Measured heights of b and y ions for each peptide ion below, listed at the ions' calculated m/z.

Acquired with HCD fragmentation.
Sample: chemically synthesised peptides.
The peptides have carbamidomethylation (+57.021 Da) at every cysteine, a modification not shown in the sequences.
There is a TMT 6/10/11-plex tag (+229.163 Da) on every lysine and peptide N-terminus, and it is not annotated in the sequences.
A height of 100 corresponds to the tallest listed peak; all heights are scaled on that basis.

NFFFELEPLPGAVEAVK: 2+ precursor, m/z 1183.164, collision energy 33
1156.59/100 [b7]
1209.74/88 [y10]
999.60/87 [y8]
376.28/80 [y1]
914.46/69 [b5]
638.35/56 [b3]
1027.55/48 [b6]
491.28/47 [b2]
546.38/44 [y3]
344.21/38 [b1]
785.42/34 [b4]
475.34/30 [y2]
675.42/28 [y4]
1366.72/23 [b9]
1338.78/18 [y11]
774.49/14 [y5]
1451.87/10 [y12]
1253.64/7 [b8]
500.31/6 [y8++]
845.53/6 [y6]
902.55/6 [y7]
1112.69/5 [y9]
1580.91/5 [y13]
1727.98/3 [y14]
1591.84/2 [b12]
605.37/1 [y10++]

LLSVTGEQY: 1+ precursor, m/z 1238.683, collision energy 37
543.37/100 [b3]
343.25/73 [b1]
456.34/60 [b2]
642.44/28 [b4]
743.49/20 [b5]
929.55/17 [b7]
800.51/14 [b6]
1057.61/4 [b8]
310.14/2 [y2]
182.08/1 [y1]

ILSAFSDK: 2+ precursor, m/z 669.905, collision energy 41
376.28/100 [y1]
343.25/99 [b1]
456.34/46 [b2]
543.37/46 [b3]
614.41/30 [b4]
578.33/28 [y3]
883.47/25 [y6]
996.56/25 [y7]
725.40/21 [y4]
761.48/17 [b5]
491.30/16 [y2]
963.53/16 [b7]
796.44/15 [y5]
848.51/7 [b6]

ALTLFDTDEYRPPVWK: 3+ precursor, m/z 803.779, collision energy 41
301.21/100 [b1]
855.53/94 [y5]
515.34/75 [b3]
562.36/69 [y2]
414.29/64 [b2]
376.28/58 [y1]
628.42/55 [b4]
758.48/44 [y4]
890.52/41 [b6]
587.85/40 [y7++]
652.37/36 [y8++]
428.27/33 [y5++]
760.41/33 [y10++]
1106.59/23 [b8]
775.49/22 [b5]
661.42/18 [y3]
379.74/10 [y4++]
1235.64/10 [b9]
777.90/9 [b11++]
998.52/8 [y14++]
506.32/6 [y6++]
948.00/6 [y13++]
817.92/5 [y11++]
991.57/5 [b7]
1174.69/5 [y7]
1303.74/5 [y8]
1519.81/5 [y10]
1055.06/4 [y15++]
1398.70/4 [b10]
1634.84/4 [y11]
1781.91/4 [y12]
709.89/2 [y9++]
924.49/2 [b14++]
1011.63/2 [y6]
1418.76/2 [y9]
1894.99/1 [y13]

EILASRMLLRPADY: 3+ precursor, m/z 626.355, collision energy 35
572.34/100 [b8++]
472.30/12 [b2]
450.28/11 [b6++]
585.38/11 [b3]
656.42/8 [b4]
465.20/6 [y4]
628.88/6 [b9++]
182.08/5 [y1]
359.21/5 [b1]
734.38/5 [y6]
978.51/5 [y8]
297.11/4 [y2]
847.47/4 [y7]
759.93/3 [y13++]
515.80/2 [b7++]
743.45/2 [b5]
703.38/1 [y12++]
706.93/1 [b10++]

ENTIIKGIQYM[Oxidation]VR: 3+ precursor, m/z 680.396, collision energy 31
728.45/100 [b9++]
579.37/82 [b6++]
175.12/77 [y1]
664.42/64 [b8++]
809.98/59 [b10++]
883.50/45 [b11++]
933.03/45 [b12++]
687.39/36 [b4]
359.21/32 [b1]
574.30/32 [b3]
840.99/32 [y12++]
607.88/27 [b7++]
800.47/27 [b5]
882.45/23 [y7]
620.36/14 [y8++]
676.90/14 [y9++]
712.34/14 [y5]
783.97/14 [y11++]
473.26/9 [b2]
584.29/9 [y4]
733.44/9 [y10++]
274.19/5 [y2]

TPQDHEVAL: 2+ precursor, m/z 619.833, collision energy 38
469.23/100 [b6++]
404.71/62 [b5++]
671.36/35 [b4]
518.77/18 [b7++]
331.22/7 [b1]
554.29/6 [b8++]
556.33/6 [b3]
808.42/3 [b5]
203.14/2 [y2]
937.46/1 [b6]

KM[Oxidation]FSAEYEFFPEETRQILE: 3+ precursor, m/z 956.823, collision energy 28
877.95/100 [b10++]
1114.57/94 [y9]
804.41/81 [b9++]
730.88/75 [b8++]
557.79/25 [y9++]
584.83/25 [b6++]
666.36/25 [b7++]
1261.64/25 [y10]
759.44/19 [y6]
631.32/12 [y10++]
1408.71/12 [y11]
261.14/6 [y2]
520.30/6 [b5++]
888.48/6 [y7]